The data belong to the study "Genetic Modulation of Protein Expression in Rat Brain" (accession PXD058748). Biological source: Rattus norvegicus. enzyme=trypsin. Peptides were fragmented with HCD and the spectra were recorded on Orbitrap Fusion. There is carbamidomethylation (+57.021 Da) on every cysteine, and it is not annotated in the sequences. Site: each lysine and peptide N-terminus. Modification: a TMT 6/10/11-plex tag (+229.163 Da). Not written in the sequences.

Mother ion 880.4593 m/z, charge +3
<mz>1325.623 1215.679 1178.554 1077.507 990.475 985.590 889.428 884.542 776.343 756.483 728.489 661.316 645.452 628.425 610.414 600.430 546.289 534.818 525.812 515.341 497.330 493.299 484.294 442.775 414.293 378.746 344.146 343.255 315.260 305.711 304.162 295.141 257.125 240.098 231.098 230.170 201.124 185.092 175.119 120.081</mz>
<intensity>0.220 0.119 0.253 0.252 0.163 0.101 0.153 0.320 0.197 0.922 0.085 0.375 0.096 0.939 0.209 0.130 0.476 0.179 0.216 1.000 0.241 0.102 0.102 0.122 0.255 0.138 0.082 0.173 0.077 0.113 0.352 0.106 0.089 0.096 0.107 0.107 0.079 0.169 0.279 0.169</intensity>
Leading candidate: IATIQQTTEVFTSTLDDLEER
P(correct): 0.99
PTMs: only the fixed ones; Molecular formula: C111[13C]4H188N27[15N]O42; Intensity explained: 84%; Bonds covered: 18 of 20; Protein match: Gamma-aminobutyric acid type B receptor subunit 1 (Gabbr1, Q9Z0U4); Residues: 308-328; Protein's organism: Rattus norvegicus; Precursor neutral mass: 2638.356 Da; Residues whose order the peaks leave open: T8-E9, L18-E19
Peaks accounted for: 120.081 imm(F), 175.119 y1, 230.170 cleaved tag, 231.098 internal TE, 257.125 internal QQ, 304.162 y2, 315.260 a1, 343.255 b1, 344.146 internal LDD, 414.293 b2, 497.330 b3-H2O, 515.341 b3, 546.289 y4, 600.430 a4, 610.414 b4-H2O, 628.425 b4, 661.316 y5, 728.489 a5, 756.483 b5, 776.343 y6, 884.542 b6, 889.428 y7, 985.590 b7, 990.475 y8, 1077.507 y9, 1178.554 y10, 1215.679 b9, 1325.623 y11